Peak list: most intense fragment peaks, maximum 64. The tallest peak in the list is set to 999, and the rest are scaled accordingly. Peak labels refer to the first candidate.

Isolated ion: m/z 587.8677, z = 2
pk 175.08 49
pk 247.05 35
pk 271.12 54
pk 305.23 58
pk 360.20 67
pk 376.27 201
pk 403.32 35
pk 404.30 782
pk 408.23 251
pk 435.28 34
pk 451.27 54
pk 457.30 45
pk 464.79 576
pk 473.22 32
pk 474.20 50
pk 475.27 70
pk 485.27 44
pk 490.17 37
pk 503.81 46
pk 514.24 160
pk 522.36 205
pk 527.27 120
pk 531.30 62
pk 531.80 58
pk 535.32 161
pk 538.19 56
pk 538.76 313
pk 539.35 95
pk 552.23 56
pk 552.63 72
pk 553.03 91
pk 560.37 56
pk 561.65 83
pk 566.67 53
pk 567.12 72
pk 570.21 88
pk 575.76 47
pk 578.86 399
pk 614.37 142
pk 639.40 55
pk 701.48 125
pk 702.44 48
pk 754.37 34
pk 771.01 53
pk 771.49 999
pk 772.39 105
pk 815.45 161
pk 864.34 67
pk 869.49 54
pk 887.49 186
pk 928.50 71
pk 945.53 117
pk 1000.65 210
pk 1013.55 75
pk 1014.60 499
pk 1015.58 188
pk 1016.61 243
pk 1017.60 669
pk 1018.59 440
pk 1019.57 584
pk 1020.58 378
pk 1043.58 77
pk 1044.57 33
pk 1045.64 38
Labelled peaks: 175.08: y_1, 271.12: y_2-NH3, 376.27: a_1, 404.30: b_1, 457.30: y_3-NH3, 474.20: y_3, 578.86: p-H2O 2+, 614.37: b_3, 701.48: b_4, 702.44: b_4 isotope, 754.37: y_6-NH3, 771.49: y_6, 772.39: y_6 isotope, 869.49: b_5-H2O, 887.49: b_5, 1000.65: b_6
Shortlist:
#1 [TMTpro]-VPLSWLR: 0.99
Modified residues: a TMTpro tag on the N-terminus
Mass error: +1.2 ppm
Cleavages seen: 5 of 6
Protein match: Phenylalanine--tRNA ligase beta subunit (pheT, A0ABY3WN90)
Protein positions: 3-9
Species: Streptomyces formicae
Measured neutral mass: 1173.721 Da
Order not fixed by the main ion series: P2-L3

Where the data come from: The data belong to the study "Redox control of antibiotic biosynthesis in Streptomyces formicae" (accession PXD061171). The sample analysed here came from Streptomyces formicae. Sample conditions: material: whole-cell biomass; medium: SFM agar; time: 5 days growth. The digestion used trypsin. Instrument: Orbitrap Eclipse (fragmentation by CID). Fragments were measured at unit resolution, so match them within 0.5 m/z.